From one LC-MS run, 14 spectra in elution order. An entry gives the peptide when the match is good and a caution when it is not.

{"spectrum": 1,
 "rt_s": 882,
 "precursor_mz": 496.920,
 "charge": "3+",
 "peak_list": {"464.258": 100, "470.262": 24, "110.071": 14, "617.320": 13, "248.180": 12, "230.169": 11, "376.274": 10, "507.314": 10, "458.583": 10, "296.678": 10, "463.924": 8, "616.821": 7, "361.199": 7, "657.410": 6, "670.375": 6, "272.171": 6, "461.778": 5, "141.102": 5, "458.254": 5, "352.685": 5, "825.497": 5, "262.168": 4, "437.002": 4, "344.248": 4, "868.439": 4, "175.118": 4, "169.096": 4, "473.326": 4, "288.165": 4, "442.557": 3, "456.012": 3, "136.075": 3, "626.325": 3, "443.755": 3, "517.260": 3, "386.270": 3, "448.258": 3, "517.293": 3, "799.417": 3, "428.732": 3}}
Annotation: {"376.274": "y1 +K(tmt)", "507.314": "y2 +M", "670.375": "y3 +Y", "799.417": "y4 +E", "386.270": "b1 +(tmt)-R", "262.168": "b2++ +H", "868.439": "y5-H3PO4", "296.678": "b3-H3PO4++", "361.199": "b4-H3PO4++", "464.258": "prec-H3PO4+++", "110.071": "imm(H)", "136.075": "imm(Y)", "230.169": "tag ion"}
Candidate: (tmt)-RHS(ph)EYMK(tmt)
Conf.: strong

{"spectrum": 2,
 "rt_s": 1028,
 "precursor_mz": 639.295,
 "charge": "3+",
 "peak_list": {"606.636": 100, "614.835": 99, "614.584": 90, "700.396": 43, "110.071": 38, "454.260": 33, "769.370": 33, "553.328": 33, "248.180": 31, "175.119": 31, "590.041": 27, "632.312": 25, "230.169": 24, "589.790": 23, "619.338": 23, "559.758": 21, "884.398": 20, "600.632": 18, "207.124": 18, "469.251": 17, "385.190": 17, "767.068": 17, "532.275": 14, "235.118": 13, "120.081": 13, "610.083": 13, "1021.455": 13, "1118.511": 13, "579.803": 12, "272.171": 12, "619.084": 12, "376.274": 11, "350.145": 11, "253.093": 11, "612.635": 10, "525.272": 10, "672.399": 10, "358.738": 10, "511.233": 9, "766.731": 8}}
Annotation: {"175.119": "y1 +R", "272.171": "y2 +P", "454.260": "b2 +(tmt)-SH", "553.328": "b3 +V", "700.396": "b4 +F", "525.272": "b7++ +PHD", "469.251": "y5-H3PO4", "632.312": "y6-H3PO4", "769.370": "y7-H3PO4", "385.190": "y7-H3PO4++", "884.398": "y8-H3PO4", "1021.455": "y9-H3PO4", "511.233": "y9-H3PO4++", "1118.511": "y10-H3PO4", "559.758": "y10-H3PO4++", "672.399": "a4", "606.636": "prec-H3PO4+++", "207.124": "internal PH-CO", "235.118": "internal PH", "253.093": "internal HD", "350.145": "internal PHD", "110.071": "imm(H)", "120.081": "imm(F)", "230.169": "tag ion"}
Candidate: (tmt)-SHVFPHDHYGS(ph)APR
Conf.: strong

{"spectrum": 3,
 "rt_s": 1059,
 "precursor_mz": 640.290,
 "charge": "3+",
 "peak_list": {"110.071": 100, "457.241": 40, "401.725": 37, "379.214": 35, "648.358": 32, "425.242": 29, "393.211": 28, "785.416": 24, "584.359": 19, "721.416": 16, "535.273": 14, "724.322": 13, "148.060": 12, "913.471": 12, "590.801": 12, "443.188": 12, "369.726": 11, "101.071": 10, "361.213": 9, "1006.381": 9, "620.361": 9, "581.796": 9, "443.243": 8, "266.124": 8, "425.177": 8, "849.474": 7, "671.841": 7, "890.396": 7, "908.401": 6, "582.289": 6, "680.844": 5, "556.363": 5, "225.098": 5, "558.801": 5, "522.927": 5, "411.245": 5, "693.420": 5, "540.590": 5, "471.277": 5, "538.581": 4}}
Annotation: {"148.060": "y1 +E", "443.188": "y4 +HSA", "1006.381": "y9", "535.273": "b3 +(tmt)-TM(ox)G", "648.358": "b4 +L", "785.416": "b5 +H", "393.211": "b5++", "913.471": "b6 +Q", "457.241": "b6++", "425.177": "y4-H2O", "724.322": "y7-H3PO4", "908.401": "y9-H3PO4", "471.277": "b3-CH4SO", "584.359": "b4-CH4SO", "721.416": "b5-CH4SO", "849.474": "b6-CH4SO", "590.801": "b9-H3PO4++", "620.361": "a4", "225.098": "internal HS", "266.124": "internal HQ", "101.071": "imm(Q)", "110.071": "imm(H)"}
Candidate: (tmt)-TM(ox)GLHQPST(ph)PTHSAE
Conf.: strong
Other candidates: (tmt)-TM(ox)GLHQPS(ph)TPTHSAE [very weak]
Localization is not certain.

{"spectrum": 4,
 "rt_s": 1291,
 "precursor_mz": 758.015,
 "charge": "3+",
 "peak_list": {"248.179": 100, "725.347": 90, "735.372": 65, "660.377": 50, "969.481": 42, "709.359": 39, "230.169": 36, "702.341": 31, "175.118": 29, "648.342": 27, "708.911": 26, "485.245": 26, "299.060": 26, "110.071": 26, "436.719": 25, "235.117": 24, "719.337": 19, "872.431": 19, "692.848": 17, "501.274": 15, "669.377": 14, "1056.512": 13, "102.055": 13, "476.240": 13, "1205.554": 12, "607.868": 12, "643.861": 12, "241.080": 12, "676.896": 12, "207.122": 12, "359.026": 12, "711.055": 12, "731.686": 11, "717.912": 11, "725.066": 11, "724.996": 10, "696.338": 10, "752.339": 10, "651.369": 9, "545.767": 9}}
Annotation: {"175.118": "y1 +R", "501.274": "y5", "648.342": "y6 +F", "735.372": "y7 +S", "872.431": "y8 +H", "436.719": "y8++", "969.481": "y9 +P", "485.245": "y9++", "1056.512": "y10 +S", "476.240": "y9-H2O++", "1205.554": "b11-H3PO4", "725.347": "prec-H3PO4+++", "207.122": "internal PH-CO", "235.117": "internal PH", "110.071": "imm(H)", "230.169": "tag ion"}
Candidate: (tmt)-S(ph)PSSSSGGPYSPHSFASPAR
Conf.: weak
Other candidates: (tmt)-SPS(ph)SSSGGPYSPHSFASPAR [very weak]; (tmt)-SPSS(ph)SSGGPYSPHSFASPAR [very weak]; (tmt)-SPSSS(ph)SGGPYSPHSFASPAR [very weak]
Localization is not certain.

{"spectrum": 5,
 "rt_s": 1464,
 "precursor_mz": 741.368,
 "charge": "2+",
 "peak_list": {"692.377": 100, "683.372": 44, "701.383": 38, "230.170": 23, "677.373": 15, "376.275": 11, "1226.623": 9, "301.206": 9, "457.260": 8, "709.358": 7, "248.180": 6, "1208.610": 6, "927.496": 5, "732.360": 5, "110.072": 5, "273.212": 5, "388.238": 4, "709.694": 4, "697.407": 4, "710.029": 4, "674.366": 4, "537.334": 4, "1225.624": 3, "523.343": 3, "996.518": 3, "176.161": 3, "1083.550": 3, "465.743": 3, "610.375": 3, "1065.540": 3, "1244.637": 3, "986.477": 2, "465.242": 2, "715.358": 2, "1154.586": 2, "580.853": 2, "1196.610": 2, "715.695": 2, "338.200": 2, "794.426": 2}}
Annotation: {"376.275": "y1 +K(tmt)", "523.343": "y2 +F", "610.375": "y3 +S", "697.407": "y4 +S", "927.496": "y6 +TE", "301.206": "b1 +(tmt)-A", "388.238": "b2 +S", "996.518": "y7-H3PO4", "1083.550": "y8-H3PO4", "457.260": "b3-H3PO4", "273.212": "a1", "692.377": "prec-H3PO4++", "732.360": "prec-H2O++", "230.170": "tag ion"}
Candidate: (tmt)-ASS(ph)TESSFK(tmt)
Conf.: very strong

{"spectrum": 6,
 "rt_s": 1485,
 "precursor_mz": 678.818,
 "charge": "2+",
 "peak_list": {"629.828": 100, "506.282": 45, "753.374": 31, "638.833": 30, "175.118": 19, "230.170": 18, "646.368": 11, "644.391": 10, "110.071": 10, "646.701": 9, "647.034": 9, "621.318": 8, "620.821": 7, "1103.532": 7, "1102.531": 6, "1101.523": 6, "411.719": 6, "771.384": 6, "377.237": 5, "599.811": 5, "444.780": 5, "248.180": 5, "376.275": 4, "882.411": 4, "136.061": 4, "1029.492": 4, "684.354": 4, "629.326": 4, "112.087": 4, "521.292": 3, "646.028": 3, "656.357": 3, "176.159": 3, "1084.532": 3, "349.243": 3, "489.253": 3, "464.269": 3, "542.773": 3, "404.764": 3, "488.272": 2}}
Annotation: {"175.118": "y1 +R", "506.282": "y4 +PPH", "377.237": "b1 +(tmt)-F", "464.269": "b2 +S", "521.292": "b3 +G", "684.354": "b4 +Y", "488.272": "y4-H2O", "489.253": "y4-NH3", "882.411": "y8-H3PO4", "753.374": "b5-H3PO4", "1084.532": "b8-H3PO4", "542.773": "b8-H3PO4++", "349.243": "a1", "656.357": "a4", "629.828": "prec-H3PO4++", "110.071": "imm(H)", "112.087": "imm(R-NH3)", "230.170": "tag ion"}
Candidate: (tmt)-FSGYS(ph)PPHR
Conf.: very strong

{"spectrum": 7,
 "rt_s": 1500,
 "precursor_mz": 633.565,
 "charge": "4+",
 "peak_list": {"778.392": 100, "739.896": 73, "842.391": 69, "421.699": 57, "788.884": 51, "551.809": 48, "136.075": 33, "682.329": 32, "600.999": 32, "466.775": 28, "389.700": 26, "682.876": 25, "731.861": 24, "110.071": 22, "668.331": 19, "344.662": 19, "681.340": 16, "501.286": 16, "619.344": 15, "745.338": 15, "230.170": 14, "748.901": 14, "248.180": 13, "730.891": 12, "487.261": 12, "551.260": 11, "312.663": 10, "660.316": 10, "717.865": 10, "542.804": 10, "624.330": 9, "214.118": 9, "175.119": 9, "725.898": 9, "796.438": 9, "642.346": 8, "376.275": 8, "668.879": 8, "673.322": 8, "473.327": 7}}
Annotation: {"175.119": "y1 +R", "551.260": "y4 +QM(ox)T", "344.662": "y5++ +H", "745.338": "y6 +G", "842.391": "y7 +P", "421.699": "y7++", "466.775": "b4++", "682.329": "b7++ +S(ph)TY", "731.861": "b8++ +V", "788.884": "b9++ +N", "487.261": "y4-CH4SO", "312.663": "y5-CH4SO++", "681.340": "y6-CH4SO", "778.392": "y7-CH4SO", "389.700": "y7-CH4SO++", "501.286": "b5-H3PO4++", "551.809": "b6-H3PO4++", "673.322": "b7-H2O++", "682.876": "b8-H3PO4++", "739.896": "b9-H3PO4++", "796.438": "b10-H3PO4++", "214.118": "internal VN", "110.071": "imm(H)", "136.075": "imm(Y)", "230.170": "tag ion"}
Candidate: (tmt)-EK(tmt)TDS(ph)TYVNIPGHQM(ox)TR
Conf.: strong
Other candidates: (tmt)-EK(tmt)TDST(ph)YVNIPGHQM(ox)TR [very weak]
Localization is not certain.

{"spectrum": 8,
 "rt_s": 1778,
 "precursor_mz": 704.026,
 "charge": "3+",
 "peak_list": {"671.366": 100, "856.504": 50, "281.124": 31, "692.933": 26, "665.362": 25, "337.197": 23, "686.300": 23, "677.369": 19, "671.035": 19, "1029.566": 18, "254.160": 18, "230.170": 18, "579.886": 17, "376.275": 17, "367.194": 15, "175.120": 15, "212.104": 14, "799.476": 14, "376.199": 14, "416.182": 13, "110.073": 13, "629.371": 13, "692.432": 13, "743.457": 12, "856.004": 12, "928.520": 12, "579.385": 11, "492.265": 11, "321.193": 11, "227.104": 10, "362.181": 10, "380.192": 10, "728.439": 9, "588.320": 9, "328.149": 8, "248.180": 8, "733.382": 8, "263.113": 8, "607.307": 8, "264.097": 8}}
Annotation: {"175.120": "y1 +R", "629.371": "y6", "728.439": "y7 +V", "799.476": "y8 +A", "928.520": "y9 +E", "1029.566": "y10 +T", "416.182": "b4++", "733.382": "b4-H3PO4", "367.194": "b4-H3PO4++", "492.265": "b6-H3PO4++", "607.307": "b8-H3PO4++", "671.366": "prec-H3PO4+++", "110.073": "imm(H)", "230.170": "tag ion"}
Candidate: (tmt)-YRS(ph)DIHTEAVQAALAR
Conf.: strong

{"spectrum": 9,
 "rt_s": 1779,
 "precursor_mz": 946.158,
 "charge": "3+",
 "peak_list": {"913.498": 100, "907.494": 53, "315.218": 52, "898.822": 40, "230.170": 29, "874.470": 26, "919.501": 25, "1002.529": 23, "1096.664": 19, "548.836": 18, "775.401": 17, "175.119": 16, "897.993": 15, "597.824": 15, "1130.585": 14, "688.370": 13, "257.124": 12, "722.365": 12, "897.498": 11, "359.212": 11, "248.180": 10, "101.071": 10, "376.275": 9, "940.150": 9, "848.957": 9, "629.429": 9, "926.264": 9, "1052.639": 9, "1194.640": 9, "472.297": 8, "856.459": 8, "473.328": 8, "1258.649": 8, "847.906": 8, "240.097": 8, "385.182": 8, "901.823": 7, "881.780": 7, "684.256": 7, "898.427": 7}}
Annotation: {"175.119": "y1 +R", "629.429": "y3 +PK(tmt)", "315.218": "y3++", "1194.640": "y8", "597.824": "y8++", "359.212": "b1 +(tmt)-E", "472.297": "b2 +L", "688.370": "b4 +SE", "775.401": "b5 +S", "874.470": "b6 +V", "1002.529": "b7 +Q", "1130.585": "b8 +Q", "1258.649": "b9 +Q", "1096.664": "y8-H3PO4", "548.836": "y8-H3PO4++", "856.459": "b6-H2O", "913.498": "prec-H3PO4+++", "940.150": "prec-H2O+++", "257.124": "internal QQ", "385.182": "internal QQQ", "101.071": "imm(Q)", "230.170": "tag ion"}
Candidate: (tmt)-ELSESVQQQQGAQPSLTS(ph)PK(tmt)R
Conf.: moderate
Other candidates: (tmt)-ELSESVQQQQGAQPS(ph)LTSPK(tmt)R [very weak]; (tmt)-ELSESVQQQQGAQPSLT(ph)SPK(tmt)R [very weak]
Localization is not certain.

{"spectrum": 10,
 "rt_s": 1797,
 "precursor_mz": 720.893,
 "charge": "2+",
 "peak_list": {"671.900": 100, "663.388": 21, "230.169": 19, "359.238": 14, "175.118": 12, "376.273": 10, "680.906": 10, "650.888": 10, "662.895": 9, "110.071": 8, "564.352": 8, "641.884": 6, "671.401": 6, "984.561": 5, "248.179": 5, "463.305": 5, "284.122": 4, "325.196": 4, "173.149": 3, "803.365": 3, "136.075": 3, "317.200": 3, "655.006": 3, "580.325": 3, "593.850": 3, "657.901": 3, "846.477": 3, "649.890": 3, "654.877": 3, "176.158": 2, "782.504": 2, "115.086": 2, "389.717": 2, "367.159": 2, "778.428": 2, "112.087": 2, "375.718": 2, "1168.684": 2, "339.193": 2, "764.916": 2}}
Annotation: {"175.118": "y1 +R", "359.238": "y3 +LA", "782.504": "b5-H3PO4", "984.561": "b7-H3PO4", "1168.684": "b9-H3PO4", "671.900": "prec-H3PO4++", "112.087": "imm(R-NH3)", "230.169": "tag ion"}
Candidate: (tmt)-LTRLS(ph)SDLAR
Conf.: weak
Other candidates: (tmt)-LTRLSS(ph)DLAR [very weak]; (tmt)-LT(ph)RLSSDLAR [very weak]
Localization is not certain.

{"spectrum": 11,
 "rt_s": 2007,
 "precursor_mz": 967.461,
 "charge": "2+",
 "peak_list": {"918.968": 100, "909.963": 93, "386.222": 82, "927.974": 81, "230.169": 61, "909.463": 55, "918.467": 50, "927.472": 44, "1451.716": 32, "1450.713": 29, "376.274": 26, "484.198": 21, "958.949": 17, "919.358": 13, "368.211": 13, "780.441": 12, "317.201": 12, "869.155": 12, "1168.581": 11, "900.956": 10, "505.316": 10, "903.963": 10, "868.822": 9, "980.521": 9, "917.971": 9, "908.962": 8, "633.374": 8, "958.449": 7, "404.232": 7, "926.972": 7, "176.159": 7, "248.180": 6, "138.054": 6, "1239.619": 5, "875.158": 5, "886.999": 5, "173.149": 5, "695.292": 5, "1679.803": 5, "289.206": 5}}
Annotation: {"376.274": "y1 +K(tmt)", "505.316": "y2 +E", "633.374": "y3 +Q", "780.441": "y4 +F", "980.521": "y6 +AE", "1168.581": "y8 +GM", "1239.619": "y9 +A", "1450.713": "y11 +PN", "317.201": "b1 +(tmt)-S", "484.198": "b2 +S(ph)", "695.292": "b4 +PN", "386.222": "b2-H3PO4", "289.206": "a1", "918.467": "prec-H3PO4++", "958.449": "prec-H2O++", "958.949": "prec-NH3++", "230.169": "tag ion", "918.968": "prec-H3PO4++ M+1", "1451.716": "y11 M+1"}
Candidate: (tmt)-SS(ph)PNAGMAEFQEK(tmt)
Conf.: very strong

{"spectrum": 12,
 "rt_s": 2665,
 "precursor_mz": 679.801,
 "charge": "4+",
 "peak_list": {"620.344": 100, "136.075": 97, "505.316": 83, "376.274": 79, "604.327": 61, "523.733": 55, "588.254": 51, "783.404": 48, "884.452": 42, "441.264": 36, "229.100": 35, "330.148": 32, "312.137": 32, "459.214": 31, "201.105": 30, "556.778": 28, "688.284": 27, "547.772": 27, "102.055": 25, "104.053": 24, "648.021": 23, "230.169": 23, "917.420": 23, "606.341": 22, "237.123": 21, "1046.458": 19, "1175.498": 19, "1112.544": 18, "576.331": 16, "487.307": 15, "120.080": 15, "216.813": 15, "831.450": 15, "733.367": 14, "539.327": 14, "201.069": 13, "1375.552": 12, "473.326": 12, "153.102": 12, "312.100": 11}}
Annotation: {"376.274": "y1 +K(tmt)", "505.316": "y2 +E", "620.344": "y3 +D", "783.404": "y4 +Y", "884.452": "y5 +T", "1112.544": "y7 +PM", "556.778": "y7++", "441.264": "b3 +(tmt)-GPG", "604.327": "b4 +Y", "733.367": "b5 +E", "487.307": "y2-H2O", "547.772": "y7-H2O++", "917.420": "b7-H3PO4", "1046.458": "b8-H3PO4", "1175.498": "b9-H3PO4", "576.331": "a4", "201.105": "internal PM-CO", "229.100": "internal PM", "312.137": "internal PMT-H2O", "330.148": "internal PMT", "102.055": "imm(E)", "104.053": "imm(M)", "136.075": "imm(Y)", "230.169": "tag ion"}
Candidate: (tmt)-GPGYES(ph)DEEMSLPMTYDEK(tmt)
Conf.: very strong

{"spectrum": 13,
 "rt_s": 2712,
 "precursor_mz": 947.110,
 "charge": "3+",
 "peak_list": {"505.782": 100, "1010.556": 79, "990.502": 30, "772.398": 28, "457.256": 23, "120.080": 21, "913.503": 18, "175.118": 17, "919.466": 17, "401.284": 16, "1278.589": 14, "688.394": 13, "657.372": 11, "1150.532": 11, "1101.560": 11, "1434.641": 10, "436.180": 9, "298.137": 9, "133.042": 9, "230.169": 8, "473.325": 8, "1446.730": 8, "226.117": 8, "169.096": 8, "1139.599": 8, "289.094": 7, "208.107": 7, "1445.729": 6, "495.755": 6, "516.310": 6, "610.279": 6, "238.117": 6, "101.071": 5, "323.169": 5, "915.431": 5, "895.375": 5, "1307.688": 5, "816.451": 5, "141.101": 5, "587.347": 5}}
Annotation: {"175.118": "y1 +R", "401.284": "y3 +LI", "516.310": "y4 +D", "587.347": "y5 +A", "688.394": "y6 +T", "816.451": "y7 +Q", "913.503": "y8 +P", "457.256": "y8++", "1010.556": "y9 +P", "505.782": "y9++", "1139.599": "y10 +E", "1307.688": "y12 +PA", "657.372": "b4", "772.398": "b5 +D", "919.466": "b6 +F", "990.502": "b7 +A", "1150.532": "b8 +C(cam)", "1278.589": "b9 +Q", "1434.641": "b11-H3PO4", "141.101": "internal PA-CO", "169.096": "internal PA", "226.117": "internal PQ", "289.094": "internal C(cam)Q", "298.137": "internal PAE", "323.169": "internal PPQ", "610.279": "internal PPQTAD", "101.071": "imm(Q)", "120.080": "imm(F)", "133.042": "imm(C(cam))", "230.169": "tag ion"}
Candidate: (tmt)-VNVDDFAC(cam)QSS(ph)PAEPPQTADLIR
Conf.: strong
Other candidates: (tmt)-VNVDDFAC(cam)QS(ph)SPAEPPQTADLIR [very weak]
Localization is not certain.

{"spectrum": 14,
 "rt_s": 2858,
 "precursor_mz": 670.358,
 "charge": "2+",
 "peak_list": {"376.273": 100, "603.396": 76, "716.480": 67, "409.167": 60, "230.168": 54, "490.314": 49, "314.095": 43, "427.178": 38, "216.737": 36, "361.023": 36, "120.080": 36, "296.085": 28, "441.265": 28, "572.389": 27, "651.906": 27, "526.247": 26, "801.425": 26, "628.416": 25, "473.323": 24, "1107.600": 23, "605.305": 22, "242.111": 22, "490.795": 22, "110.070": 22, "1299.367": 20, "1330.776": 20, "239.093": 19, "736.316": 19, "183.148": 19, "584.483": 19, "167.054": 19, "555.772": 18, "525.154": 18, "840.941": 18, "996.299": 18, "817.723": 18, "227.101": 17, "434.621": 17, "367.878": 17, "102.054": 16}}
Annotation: {"376.273": "y1 +K(tmt)", "490.314": "y2 +N", "603.396": "y3 +L", "716.480": "y4 +L", "525.154": "b4", "314.095": "b3-H3PO4", "427.178": "b4-H3PO4", "526.247": "b5-H3PO4", "102.054": "a1", "230.168": "tag ion"}
Candidate: (ac)-SDS(ph)LVLLNK(tmt)
Conf.: strong

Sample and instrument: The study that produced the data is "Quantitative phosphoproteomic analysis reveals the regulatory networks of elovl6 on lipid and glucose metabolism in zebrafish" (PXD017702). organism=Danio rerio. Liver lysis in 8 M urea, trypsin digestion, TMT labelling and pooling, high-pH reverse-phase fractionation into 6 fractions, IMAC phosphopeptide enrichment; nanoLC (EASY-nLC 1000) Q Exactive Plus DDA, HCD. Sample conditions: material: liver; extract: IMAC phosphopeptide enrichment; tmt mix: wild type and elovl6 knockout livers. The protease used was trypsin. Instrument = Q Exactive Plus; fragmentation = HCD.